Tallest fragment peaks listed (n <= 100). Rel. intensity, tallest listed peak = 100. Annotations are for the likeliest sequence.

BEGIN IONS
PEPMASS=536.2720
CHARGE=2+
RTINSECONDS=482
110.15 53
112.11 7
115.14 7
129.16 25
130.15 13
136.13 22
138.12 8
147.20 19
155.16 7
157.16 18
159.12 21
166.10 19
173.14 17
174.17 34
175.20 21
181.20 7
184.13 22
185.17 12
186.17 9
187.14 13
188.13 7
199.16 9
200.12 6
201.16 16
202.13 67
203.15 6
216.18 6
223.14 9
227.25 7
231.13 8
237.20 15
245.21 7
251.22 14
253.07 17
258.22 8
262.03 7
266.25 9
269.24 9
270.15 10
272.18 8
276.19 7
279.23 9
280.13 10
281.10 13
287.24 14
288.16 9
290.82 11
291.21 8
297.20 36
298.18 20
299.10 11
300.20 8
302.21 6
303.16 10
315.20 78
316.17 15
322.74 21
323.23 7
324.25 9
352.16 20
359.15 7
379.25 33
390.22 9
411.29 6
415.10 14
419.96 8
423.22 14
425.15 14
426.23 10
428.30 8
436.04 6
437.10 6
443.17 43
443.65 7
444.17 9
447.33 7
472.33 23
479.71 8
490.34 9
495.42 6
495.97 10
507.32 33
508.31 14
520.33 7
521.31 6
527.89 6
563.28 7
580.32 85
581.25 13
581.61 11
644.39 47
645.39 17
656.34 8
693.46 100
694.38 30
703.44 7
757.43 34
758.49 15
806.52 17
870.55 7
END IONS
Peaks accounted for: 175.20 y1 +R; 379.25 y3 +GM(+15.99); 507.32 y4 +Q; 644.39 y5 +H; 322.74 y5++; 757.43 y6 +I; 870.55 y7 +I; 202.13 b2 +NS; 315.20 b3 +I; 428.30 b4 +I; 693.46 b6 +HQ; 157.16 y1-H2O; 184.13 b2-H2O; 297.20 b3-H2O; 411.29 b4-NH3; 174.17 a2; 287.24 a3; 110.15 imm. H; 508.31 y4 iso1; 645.39 y5 iso1; 694.38 b6 iso1; 758.49 y6 iso1
Putative peptide: NSIIHQGM(+15.99)R
Certainty: secure
Next best: none
Calculated monoisotopic mass: 1070.5291 Da
Precursor mass error: +0.3 ppm
Intensity explained: 43%
Measured neutral mass: 1070.529 Da

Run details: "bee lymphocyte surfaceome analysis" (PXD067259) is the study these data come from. In terms of species, the sample is from Apis mellifera. Sample conditions: material: hemocytes; extract: cell-surface tryptic shaving peptides. Protease: trypsin. Fragment spectra were generated by HCD and measured on Orbitrap Exploris 240. Expect fragment mass errors of up to 0.5 m/z.